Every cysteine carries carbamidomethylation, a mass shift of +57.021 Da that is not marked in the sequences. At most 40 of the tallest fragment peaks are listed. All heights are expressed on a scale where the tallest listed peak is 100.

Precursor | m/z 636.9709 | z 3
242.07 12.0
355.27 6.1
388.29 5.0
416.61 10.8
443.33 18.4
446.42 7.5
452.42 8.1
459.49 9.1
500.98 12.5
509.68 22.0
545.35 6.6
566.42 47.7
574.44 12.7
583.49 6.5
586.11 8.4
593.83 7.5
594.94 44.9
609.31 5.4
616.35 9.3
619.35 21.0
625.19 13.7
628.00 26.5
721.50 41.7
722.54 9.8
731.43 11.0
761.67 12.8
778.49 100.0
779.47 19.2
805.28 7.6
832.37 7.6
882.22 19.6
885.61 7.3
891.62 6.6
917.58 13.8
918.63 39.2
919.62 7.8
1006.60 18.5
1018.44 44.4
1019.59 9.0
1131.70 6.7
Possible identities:
  [Delta:H(2)C(2)]-FADNAADTADIGFDAQLK, probability 80%
  none of these, probability 20%
Measured neutral mass: 1907.891 Da
Assignments:
242.07 12.0 [?]
355.27 6.1 [?]
388.29 5.0 [y3]
416.61 10.8 [?]
443.33 18.4 [b9-H2O++]
446.42 7.5 [?]
452.42 8.1 [b9++]
459.49 9.1 [y4]
500.98 12.5 [b10-H2O++]
509.68 22.0 [b10++]
545.35 6.6 [b5]
566.42 47.7 [b11++]
574.44 12.7 [y5]
583.49 6.5 [?]
586.11 8.4 [b12-H2O++]
593.83 7.5 [?]
594.94 44.9 [b12++]
609.31 5.4 [?]
616.35 9.3 [b6]
619.35 21.0 [?]
625.19 13.7 [?]
628.00 26.5 [?]
721.50 41.7 [y6]
722.54 9.8 [y6 13C]
731.43 11.0 [b7]
761.67 12.8 [b15++]
778.49 100.0 [y7]
779.47 19.2 [y7 13C]
805.28 7.6 [?]
832.37 7.6 [b8]
882.22 19.6 [b17++]
885.61 7.3 [?]
891.62 6.6 [y8]
917.58 13.8 [?]
918.63 39.2 [?]
919.62 7.8 [?]
1006.60 18.5 [y9]
1018.44 44.4 [b10]
1019.59 9.0 [b10 13C]
1131.70 6.7 [b11]

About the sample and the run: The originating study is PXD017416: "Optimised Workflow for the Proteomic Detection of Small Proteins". Origin (species): Bacillus subtilis subsp. subtilis str. 168. Sample details: strain: 168 trp+; material: cells; extract: trypsin digest; method: LTQ Orbitrap Elite, CID. Cleaved with trypsin. Fragmentation was carried out by CID. Low-resolution MS/MS; allow 0.5 m/z on fragment masses.